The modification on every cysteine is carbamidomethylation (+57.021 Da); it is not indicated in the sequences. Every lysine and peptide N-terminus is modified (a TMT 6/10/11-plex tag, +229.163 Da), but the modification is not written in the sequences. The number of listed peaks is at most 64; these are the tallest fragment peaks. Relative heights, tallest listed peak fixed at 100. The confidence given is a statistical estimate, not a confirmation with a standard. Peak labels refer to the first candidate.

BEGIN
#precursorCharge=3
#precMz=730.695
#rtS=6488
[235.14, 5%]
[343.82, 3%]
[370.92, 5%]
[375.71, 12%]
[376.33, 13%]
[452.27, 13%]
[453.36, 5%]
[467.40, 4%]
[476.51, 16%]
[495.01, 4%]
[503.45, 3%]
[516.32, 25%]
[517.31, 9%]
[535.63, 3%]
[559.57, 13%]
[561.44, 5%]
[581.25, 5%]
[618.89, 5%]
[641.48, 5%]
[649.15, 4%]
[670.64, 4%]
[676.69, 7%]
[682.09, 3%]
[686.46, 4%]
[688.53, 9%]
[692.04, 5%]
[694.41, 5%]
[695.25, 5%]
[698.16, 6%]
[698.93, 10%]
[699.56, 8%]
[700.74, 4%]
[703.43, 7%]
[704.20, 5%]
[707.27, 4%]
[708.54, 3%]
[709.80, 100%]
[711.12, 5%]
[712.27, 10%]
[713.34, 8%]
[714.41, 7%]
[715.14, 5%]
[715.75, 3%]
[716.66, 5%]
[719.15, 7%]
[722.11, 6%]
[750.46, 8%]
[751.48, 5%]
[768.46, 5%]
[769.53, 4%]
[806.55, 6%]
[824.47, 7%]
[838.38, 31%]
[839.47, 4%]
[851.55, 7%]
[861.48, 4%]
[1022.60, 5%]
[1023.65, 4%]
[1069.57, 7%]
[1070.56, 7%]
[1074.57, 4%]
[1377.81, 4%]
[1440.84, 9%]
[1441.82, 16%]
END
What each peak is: b14++ at 838.38, y4 at 516.32, b7++ or y13-NH3+++ at 476.51, y6++ at 375.71, b12-H2O++ at 712.27, b12 at 1440.84, y4 isotope at 517.31, y6 at 750.46, y9 at 1069.57, b8 at 1022.60, y12++ at 649.15, b8 isotope at 1023.65
Rank 1: SPM[+15.9949]VSFGAVGFDPHPPM[+15.9949]R, 90%
Modifications: oxidation on M3 and oxidation on M17
Elemental formula: C95[13C]4H149N24[15N]O27S2
Calculated mass: 2189.0601 Da
Explained intensity: 26%
Cleavages seen: 5 of 17
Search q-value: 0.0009
From protein: Transducin-like enhancer protein 3 (TLE3, Q04726)
Residues: 413-430
Species: Homo sapiens
Observed mass: 2189.063 Da

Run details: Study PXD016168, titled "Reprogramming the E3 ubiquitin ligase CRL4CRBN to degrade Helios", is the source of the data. Organism: Homo sapiens. Sample conditions: run type: fraction series; strain: Jurkat; material: cells; health: T-cell acute lymphoblastic leukemia cell line; time: 4 hours; tmt channels: vehicle (DMSO) x3, ALV1 1 µM, ALV2 1 µM; fraction: 22. Enzyme: trypsin. The fragmentation method was CID, and the measurements were made on Orbitrap Fusion Lumos. Fragment m/z values are accurate only to about 0.5.